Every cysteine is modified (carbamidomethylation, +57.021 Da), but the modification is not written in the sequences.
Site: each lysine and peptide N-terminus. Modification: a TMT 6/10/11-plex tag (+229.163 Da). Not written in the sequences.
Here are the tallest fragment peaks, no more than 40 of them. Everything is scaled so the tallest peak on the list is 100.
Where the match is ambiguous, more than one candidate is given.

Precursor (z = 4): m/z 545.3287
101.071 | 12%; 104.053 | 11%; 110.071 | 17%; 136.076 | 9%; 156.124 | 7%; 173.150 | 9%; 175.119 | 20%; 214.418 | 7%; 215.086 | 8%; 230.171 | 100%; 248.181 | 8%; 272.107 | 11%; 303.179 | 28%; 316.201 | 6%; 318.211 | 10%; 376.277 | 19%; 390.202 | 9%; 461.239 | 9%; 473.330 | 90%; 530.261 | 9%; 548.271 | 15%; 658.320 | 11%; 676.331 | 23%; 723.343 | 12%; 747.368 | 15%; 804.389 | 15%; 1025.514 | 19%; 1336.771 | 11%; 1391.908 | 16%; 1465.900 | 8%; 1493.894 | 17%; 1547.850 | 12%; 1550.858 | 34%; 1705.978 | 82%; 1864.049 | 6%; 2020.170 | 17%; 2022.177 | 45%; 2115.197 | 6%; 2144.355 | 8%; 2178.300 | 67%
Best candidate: YKAGEKEPDPK (fairly high, 90%)
PTMs: only the fixed ones
Molecular formula: C88[13C]16H168N18[15N]4O27
Calculated monoisotopic mass: 2177.2867 Da
Mass error: -0.5 ppm
Bonds covered: 3 of 10
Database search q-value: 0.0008
Observed mass: 2177.286 Da
Matched peaks: 376.277 -> y1+, 473.330 -> y2+, 1493.894 -> b7+, 1705.978 -> b9+, 1465.900 -> a7+, 2178.300 -> precursor+, 136.076 -> immonium Y, 230.171 -> whole tag

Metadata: Organism(s): Homo sapiens. Conditions of this sample: strain: iPSC line with NKX2-1 GFP and SFTPC tdTomato reporters; material: iPSC-derived alveolar epithelial type 2 cells; genotype: doxycycline-inducible KRAS G12D in AAVS1; extract: whole proteome; tmt mix: doxycycline vs vehicle. Digested with trypsin. Recorded on Q Exactive HF-X. These are deconvoluted peaks, so an ion of higher charge, the precursor included, can appear at its 1+ m/z.